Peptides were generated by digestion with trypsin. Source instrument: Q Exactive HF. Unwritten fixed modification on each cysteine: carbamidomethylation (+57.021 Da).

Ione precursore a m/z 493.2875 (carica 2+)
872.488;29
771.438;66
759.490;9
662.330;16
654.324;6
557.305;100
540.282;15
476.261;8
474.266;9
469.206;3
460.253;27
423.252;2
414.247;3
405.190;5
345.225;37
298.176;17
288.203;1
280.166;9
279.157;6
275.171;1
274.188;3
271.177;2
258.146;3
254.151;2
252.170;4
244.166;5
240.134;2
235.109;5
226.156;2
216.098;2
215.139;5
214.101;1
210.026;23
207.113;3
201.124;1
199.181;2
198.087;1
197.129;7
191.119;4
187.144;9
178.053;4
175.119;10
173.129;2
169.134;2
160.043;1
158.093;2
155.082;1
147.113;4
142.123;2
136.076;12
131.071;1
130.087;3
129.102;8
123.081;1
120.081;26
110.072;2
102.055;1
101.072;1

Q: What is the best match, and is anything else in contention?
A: ITTLPN[Deamidated]GLR
Assignment confidence: 0.99
Runners-up: none

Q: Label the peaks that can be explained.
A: 175.119: y1; 288.203: y2; 345.225: y3; 460.253: y4; 557.305: y5; 279.157: y5 2+; 771.438: y7; 872.488: y8; 215.139: b2; 158.093: y1-NH3; 271.177: y2-NH3; 540.282: y5-NH3; 197.129: b2-H2O; 298.176: b3-H2O; 187.144: a2

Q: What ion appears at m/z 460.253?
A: The peak at m/z 460.253 is y4: the last 4 residues (NGLR), charge 1+.